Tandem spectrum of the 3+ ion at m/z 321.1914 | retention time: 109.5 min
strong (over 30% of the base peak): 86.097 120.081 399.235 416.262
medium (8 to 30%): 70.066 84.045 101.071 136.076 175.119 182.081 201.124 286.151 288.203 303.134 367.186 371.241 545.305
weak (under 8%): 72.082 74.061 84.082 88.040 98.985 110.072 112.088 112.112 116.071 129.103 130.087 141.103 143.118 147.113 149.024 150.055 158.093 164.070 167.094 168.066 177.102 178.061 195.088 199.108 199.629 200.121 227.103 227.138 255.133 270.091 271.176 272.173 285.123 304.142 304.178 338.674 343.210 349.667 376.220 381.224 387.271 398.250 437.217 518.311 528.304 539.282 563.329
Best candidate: RELFQLR [near certain, 99%]
Calculated monoisotopic mass: 960.5505 Da
Precursor mass error: +1.9 ppm
Neutral mass: 960.552 Da
Order not shown by the fragments: R1-E2
Labelled peaks: 84.045 = imm E-H2O, 86.097 = imm L/I, 101.071 = imm Q, 112.088 = imm R-NH3, 120.081 = imm F, 158.093 = y1-NH3, 175.119 = y1, 200.121 = b3^2, 271.176 = y2-NH3, 286.151 = b2, 288.203 = y2, 371.241 = a3, 381.224 = b3-H2O, 398.250 = y3-H2O, 399.235 = b3, 416.262 = y3, 563.329 = y4

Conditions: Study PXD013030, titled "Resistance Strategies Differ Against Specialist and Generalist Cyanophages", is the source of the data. Digested with trypsin. The fragmentation method was HCD, and the measurements were made on Q Exactive.